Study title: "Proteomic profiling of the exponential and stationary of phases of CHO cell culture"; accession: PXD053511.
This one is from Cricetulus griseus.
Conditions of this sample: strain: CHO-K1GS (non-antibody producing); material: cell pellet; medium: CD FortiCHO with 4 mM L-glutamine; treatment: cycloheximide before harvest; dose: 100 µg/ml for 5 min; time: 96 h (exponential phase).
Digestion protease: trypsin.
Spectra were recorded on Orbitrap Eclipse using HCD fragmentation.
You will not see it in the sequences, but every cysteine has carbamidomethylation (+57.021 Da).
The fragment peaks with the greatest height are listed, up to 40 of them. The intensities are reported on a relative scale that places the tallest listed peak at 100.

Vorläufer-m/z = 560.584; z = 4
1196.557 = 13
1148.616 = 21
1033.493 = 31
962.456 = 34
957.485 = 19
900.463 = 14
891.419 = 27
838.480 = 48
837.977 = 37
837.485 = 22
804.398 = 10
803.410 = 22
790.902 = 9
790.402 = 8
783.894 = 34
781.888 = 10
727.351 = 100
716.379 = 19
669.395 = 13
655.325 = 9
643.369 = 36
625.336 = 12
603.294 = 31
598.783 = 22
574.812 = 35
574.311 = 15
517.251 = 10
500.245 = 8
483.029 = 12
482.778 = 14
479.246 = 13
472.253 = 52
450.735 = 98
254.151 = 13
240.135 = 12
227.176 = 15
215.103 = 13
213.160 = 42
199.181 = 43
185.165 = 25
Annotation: 185.165 [a2], 213.160 [b2], 254.151 [internal VPG], 482.778 [y19++++], 483.029 [y19++++ isotope], 643.369 [y19+++], 669.395 [y6], 837.485 [y8], 837.977 [y16++], 838.480 [y16++ isotope]
Possible sequences:
1. VLVPGVPGHHAPIKPAPLSQPK 60%
Neutral mass: 2238.307 Da
Probably mixed in: YGPSLMPGGNK (2+), giving 472.253 [y5], 603.294 [y6], 716.379 [y7], 803.410 [y8], 900.463 [y9], 957.485 [y10]